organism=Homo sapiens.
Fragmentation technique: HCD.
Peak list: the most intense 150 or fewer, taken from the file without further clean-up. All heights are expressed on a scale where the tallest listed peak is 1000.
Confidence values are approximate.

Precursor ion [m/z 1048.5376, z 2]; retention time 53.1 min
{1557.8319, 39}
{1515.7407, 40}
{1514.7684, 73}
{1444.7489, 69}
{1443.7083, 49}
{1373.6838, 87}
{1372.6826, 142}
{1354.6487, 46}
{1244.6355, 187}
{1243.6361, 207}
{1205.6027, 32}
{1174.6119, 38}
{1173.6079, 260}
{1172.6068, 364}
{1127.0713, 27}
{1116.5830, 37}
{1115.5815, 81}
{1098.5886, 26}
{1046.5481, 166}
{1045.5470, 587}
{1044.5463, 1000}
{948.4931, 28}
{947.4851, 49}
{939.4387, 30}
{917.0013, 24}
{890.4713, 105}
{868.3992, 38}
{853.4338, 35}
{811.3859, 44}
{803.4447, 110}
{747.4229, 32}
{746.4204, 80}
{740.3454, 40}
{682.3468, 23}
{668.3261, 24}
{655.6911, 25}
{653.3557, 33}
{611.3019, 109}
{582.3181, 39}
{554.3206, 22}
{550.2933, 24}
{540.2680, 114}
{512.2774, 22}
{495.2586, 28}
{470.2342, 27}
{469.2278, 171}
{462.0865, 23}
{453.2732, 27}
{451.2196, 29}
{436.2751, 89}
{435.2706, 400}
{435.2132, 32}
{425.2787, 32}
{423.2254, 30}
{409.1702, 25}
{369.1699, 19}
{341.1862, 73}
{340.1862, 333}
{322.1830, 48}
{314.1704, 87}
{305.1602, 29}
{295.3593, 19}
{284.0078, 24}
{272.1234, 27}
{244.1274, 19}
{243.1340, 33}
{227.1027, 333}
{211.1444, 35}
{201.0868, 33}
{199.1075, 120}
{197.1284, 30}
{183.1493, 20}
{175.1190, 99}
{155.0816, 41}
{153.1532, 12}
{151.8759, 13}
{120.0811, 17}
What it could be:
1. LPELEAAEAGAPGSGPVDLFR [99%]
Modifications: none
Intensity explained: 89%
Bond coverage: 18 of 20
From protein: Leukocyte receptor cluster member 1 (LENG1, Q96BZ8)
Position in protein: 60-80
Organism: Homo sapiens
Observed mass: 2095.061 Da
Residues whose order the peaks leave open: L1-P2, P16-V17
Ion assignments:
F immonium: 120.08
int. PG: 155.08
y1: 175.12
a2: 183.15
int. PV: 197.13
int. PE-CO: 199.11
int. EA: 201.09
b2: 211.14
int. PE: 227.10
int. EL: 243.13
int. EAA: 272.12
y2-NH3: 305.16
int. LEA: 314.17
y2: 322.18
b3: 340.19
b3 isotope: 341.19
a4: 425.28
y3: 435.27
y3 isotope: 436.28
b4: 453.27
int. PELE: 469.23
int. PELE isotope: 470.23
int. PGSGPV: 495.26
int. PELEA: 540.27
y4: 550.29
a5: 554.32
b5: 582.32
int. PELEAA: 611.30
b6: 653.36
y6: 746.42
y6 isotope: 747.42
y7: 803.44
b8: 853.43
y8: 890.47
y9: 947.49
y9 isotope: 948.49
y10: 1044.55
y10 isotope: 1045.55
y10 2nd isotope: 1046.55
y11: 1115.58
y11 isotope: 1116.58
y12: 1172.61
y12 isotope: 1173.61
y12 2nd isotope: 1174.61
y13: 1243.64
y13 isotope: 1244.64
y14-H2O: 1354.65
y14: 1372.68
y14 isotope: 1373.68
y15: 1443.71
y16: 1514.77